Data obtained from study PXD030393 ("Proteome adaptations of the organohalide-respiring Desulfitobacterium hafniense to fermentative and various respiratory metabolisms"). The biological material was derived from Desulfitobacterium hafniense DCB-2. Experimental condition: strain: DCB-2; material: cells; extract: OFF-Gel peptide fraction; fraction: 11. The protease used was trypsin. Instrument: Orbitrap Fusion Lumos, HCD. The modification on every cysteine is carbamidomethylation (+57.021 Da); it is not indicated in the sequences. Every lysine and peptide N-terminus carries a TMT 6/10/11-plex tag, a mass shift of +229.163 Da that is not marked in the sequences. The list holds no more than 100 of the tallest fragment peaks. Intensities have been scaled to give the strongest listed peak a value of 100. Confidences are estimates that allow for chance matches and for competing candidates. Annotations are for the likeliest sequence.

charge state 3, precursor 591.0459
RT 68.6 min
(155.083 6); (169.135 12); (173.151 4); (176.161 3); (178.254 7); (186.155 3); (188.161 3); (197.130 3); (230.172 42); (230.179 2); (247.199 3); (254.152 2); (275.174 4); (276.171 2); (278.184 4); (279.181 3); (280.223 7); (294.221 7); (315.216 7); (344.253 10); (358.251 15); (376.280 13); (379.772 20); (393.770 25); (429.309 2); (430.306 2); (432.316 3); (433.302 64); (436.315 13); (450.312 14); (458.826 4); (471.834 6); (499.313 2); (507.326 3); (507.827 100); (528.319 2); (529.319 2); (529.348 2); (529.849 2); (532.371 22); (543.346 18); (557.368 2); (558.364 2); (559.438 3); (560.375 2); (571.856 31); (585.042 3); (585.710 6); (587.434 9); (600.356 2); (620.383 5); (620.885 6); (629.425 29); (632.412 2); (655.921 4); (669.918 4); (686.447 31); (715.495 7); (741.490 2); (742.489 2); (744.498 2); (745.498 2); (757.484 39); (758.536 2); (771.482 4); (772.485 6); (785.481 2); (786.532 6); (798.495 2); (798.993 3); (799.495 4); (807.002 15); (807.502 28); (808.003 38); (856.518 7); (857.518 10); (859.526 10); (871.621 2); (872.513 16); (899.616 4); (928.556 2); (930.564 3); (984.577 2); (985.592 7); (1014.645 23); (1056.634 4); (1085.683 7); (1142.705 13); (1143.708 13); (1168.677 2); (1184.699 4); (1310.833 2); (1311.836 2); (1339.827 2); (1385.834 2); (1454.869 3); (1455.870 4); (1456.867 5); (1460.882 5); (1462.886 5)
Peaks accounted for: 376.280: y1; 433.302: y2; 532.371: y3; 629.425: y4; 315.216: y4 2+; 686.447: y5; 757.484: y6; 872.513: y7; 985.592: y8; 1056.634: y9; 1184.699: y10; 587.434: b1; 294.221: b1 2+; 715.495: b2; 358.251: b2 2+; 786.532: b3; 393.770: b3 2+; 899.616: b4; 450.312: b4 2+; 1014.645: b5; 507.827: b5 2+; 1085.683: b6; 543.346: b6 2+; 1142.705: b7; 571.856: b7 2+; 620.383: b8 2+; 669.918: b9 2+; 499.313: b5-NH3 2+; 559.438: a1; 758.536: a3; 871.621: a4; 585.042: precursor-H2O 3+; 155.083: internal-GP; 169.135: internal-PV-CO; 197.130: internal-PV; 254.152: internal-GPV; 230.172: cleaved tag; 620.885: b8 2+ isotope; 1143.708: b7 isotope
Leading candidate: KQALDAGPVGK - confident, 99%
PTMs: only the fixed ones
Precursor error: +10.5 ppm
Matched intensity: 67%
Bond coverage: 10 of 10
Protein match: Major membrane immunogen, membrane-anchored lipoprotein (Dhaf_1503, B8FP30)
Organism: Desulfitobacterium hafniense
Precursor neutral mass: 1770.116 Da
Cleavage: one end was not made by the enzyme
Order taken from the database: none